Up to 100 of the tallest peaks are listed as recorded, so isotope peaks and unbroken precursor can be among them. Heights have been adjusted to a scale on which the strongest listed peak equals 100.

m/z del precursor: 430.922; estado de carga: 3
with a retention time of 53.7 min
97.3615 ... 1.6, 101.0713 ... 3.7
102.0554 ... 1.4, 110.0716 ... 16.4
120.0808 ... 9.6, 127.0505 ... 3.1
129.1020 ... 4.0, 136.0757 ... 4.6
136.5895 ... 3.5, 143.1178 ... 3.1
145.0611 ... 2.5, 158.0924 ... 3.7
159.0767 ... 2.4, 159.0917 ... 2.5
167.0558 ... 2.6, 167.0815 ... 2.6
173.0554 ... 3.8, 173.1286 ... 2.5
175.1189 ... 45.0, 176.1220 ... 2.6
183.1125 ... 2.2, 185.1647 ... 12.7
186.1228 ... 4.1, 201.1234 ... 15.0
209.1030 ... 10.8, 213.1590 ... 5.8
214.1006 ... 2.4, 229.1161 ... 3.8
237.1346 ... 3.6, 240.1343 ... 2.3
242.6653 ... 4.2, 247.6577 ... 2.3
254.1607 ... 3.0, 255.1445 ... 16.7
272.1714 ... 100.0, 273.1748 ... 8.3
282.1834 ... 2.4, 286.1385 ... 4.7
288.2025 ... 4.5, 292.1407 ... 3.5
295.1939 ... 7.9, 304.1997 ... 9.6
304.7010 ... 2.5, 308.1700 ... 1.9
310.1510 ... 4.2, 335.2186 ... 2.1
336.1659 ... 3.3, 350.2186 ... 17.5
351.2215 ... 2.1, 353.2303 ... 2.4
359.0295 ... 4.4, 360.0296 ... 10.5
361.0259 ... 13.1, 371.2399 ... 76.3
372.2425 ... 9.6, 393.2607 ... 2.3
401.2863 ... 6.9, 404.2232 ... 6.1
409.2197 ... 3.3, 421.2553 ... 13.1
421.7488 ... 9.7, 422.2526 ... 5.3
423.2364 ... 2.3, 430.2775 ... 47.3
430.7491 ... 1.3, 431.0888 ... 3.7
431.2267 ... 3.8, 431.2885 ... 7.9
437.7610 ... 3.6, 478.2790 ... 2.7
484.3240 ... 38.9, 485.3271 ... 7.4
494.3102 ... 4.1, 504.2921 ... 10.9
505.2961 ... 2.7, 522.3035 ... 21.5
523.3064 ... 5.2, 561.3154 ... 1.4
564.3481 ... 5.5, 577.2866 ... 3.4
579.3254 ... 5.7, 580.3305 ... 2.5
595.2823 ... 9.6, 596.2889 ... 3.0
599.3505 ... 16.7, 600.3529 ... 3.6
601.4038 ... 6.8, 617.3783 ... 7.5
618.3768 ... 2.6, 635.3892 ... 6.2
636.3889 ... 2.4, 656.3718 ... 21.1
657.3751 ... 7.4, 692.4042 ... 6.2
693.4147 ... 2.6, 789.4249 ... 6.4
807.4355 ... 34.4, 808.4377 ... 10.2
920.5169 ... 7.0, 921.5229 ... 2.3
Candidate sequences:
1. LVHATLGDIVPR, very strong, 99%
PTMs: none
Theoretical neutral mass: 1289.7456 Da
Share of listed intensity explained: 72%
Bond coverage: 10 of 11
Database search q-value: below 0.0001
From protein: BolA family protein (Pden_1875, A1B376)
Location: 61-72
Measured neutral mass: 1289.744 Da
Fragment matches:
272.1714: y2
371.2399: y3
175.1189: y1
484.3240: y4
807.4355: b8
522.3035: b5
656.3718: y6
350.2186: b3
255.1445: y2-NH3
599.3505: y5
110.0716: H immonium
201.1234: int(DI-CO)
421.2553: b4
185.1647: a2
504.2921: b5-H2O
209.1030: int(HA)
808.4377: b8 13C
372.2425: y3 13C
273.1748: y2 13C
617.3783: b6-H2O
485.3271: y4 13C
657.3751: y6 13C
920.5169: b9
789.4249: b8-H2O
635.3892: b6
692.4042: b7
404.2232: b8++
213.1590: b2
523.3064: b5 13C
286.1385: int(LGD)
310.1510: int(HAT)
242.6653: y4++
494.3102: a5
186.1228: y3++
229.1161: int(DI)
173.0554: int(GD)
158.0924: y1-NH3
600.3529: y5 13C
237.1346: int(VH)
136.5895: y2++
292.1407: int(HAT-H2O)
409.2197: int(VHAT)
254.1607: y2-H2O
505.2961: b5-H2O 13C
176.1220: y1 13C
618.3768: b6-H2O 13C
145.0611: int(GD-CO)
353.2303: y3-H2O
636.3889: b6 13C
921.5229: b9 13C
393.2607: a4
423.2364: int(HATL)
351.2215: b3 13C
308.1700: int(VHA)

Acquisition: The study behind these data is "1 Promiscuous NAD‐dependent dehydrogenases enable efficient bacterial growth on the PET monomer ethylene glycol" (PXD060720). The specimen is from Paracoccus denitrificans SD1. The sample: material: cells. Digestion of the proteins employed trypsin. Precursors were fragmented using HCD; instrument: Orbitrap Exploris 480.